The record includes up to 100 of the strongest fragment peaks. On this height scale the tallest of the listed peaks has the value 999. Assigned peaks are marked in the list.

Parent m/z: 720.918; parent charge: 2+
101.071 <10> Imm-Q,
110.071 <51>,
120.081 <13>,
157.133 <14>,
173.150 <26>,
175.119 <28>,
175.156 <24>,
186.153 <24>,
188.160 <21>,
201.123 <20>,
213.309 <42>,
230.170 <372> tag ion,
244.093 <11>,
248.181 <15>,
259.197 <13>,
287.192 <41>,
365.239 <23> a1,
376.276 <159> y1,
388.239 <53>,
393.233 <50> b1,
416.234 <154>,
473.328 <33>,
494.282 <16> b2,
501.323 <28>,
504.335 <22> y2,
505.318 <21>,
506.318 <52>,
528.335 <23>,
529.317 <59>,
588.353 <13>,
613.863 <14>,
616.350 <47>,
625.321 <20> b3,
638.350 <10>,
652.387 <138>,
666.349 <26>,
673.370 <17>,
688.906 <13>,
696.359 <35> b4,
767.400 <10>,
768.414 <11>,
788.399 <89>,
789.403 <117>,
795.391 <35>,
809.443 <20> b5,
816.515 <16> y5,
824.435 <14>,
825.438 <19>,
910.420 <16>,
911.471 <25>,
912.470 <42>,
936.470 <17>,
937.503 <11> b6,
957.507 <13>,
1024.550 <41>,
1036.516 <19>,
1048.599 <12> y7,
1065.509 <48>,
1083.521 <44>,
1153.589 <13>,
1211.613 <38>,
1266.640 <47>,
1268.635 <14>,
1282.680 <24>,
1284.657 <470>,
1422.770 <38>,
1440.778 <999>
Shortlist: {"[TMT6plex]-YTMALQQK[TMT6plex]": "90%"}
Modifications: a TMT 6/10/11-plex tag on the N-terminus and a TMT 6/10/11-plex tag on K8 | Elemental formula: C59[13C]8H111N13[15N]2O17S | Backbone bonds with an ion: 7 of 7 | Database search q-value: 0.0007 | Organism: Homo sapiens | Observed mass: 1439.821 Da | Order not shown by the fragments: none

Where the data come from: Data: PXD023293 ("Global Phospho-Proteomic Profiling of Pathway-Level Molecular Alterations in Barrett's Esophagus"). This sample is of Homo sapiens origin. Sample details: material: esophageal biopsy; multiplexed: Barrett's esophagus, paired adjacent normal and non-Barrett's control biopsies. Enzyme used for proteolysis: trypsin. MS/MS acquired on Q Exactive HF-X. Peaks come from MaxQuant's processed lists, in which most multiply charged fragments are given as 1+.